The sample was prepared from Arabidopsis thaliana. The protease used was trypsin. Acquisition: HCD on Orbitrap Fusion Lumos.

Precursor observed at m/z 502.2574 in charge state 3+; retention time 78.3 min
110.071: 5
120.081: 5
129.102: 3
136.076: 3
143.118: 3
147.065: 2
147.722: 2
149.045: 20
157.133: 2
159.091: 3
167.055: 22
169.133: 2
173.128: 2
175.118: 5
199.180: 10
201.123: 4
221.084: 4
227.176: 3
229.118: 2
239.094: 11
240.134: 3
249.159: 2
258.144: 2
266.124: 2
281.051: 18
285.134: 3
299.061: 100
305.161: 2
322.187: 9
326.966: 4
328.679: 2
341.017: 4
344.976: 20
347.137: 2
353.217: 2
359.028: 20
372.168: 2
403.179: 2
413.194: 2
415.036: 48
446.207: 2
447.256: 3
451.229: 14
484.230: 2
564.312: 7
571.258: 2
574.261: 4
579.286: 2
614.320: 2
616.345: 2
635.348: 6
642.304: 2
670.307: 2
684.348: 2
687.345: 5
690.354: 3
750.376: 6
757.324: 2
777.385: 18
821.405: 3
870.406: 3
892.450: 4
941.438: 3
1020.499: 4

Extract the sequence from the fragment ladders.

Charge 3+ and m/z 502.2574 put the neutral mass of the precursor at 1503.750 Da.

y series read C-terminus first; origin at water plus a proton (19.018):
y1 175.118: +156.100 = R
y2 322.187: +147.069 = F
y3 451.229: +129.042 = E
y4 564.312: +113.083 = L/I
y5 635.348: +71.036 = A
y6 750.376: +115.028 = D
y7 821.405: +71.029 = A
y8 892.450: +71.045 = A
y9 1020.499: +128.049 = Q
Subtract the last y ion from the whole peptide (MH+): 484.26 = an open gap

b series (read from the N-terminus; start 1.007, a proton):
b2 201.123: +200.116 = possibly L/I + S, or T + V
b? 684.348: +483.225 = an open gap
b? 870.406: +186.058 = possibly A + D, or E + G
b? 941.438: +71.032 = A

From b 201.123, y 1020.499 and the neutral mass: 284.14 = possibly F + H, or Q + R

The steps fix [200.116 Da][284.14 Da]QAADALEFR, where a mass stands for residues that they leave open. I and L are not distinguished.

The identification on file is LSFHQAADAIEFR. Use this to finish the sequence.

200.116: LS, 200.116 by calculation
284.14: FH, 284.127 by calculation
Calculated mass 1503.747 Da; observed 1503.750 Da.

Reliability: high, 99%
Peak annotations:
110.071 → immonium H
120.081 → immonium F
173.128 → a2
175.118 → y1
201.123 → b2
305.161 → y2-NH3
322.187 → y2
451.229 → y3
564.312 → y4
579.286 → y10++
635.348 → y5
684.348 → b6
750.376 → y6
821.405 → y7
870.406 → b8
892.450 → y8
941.438 → b9
1020.499 → y9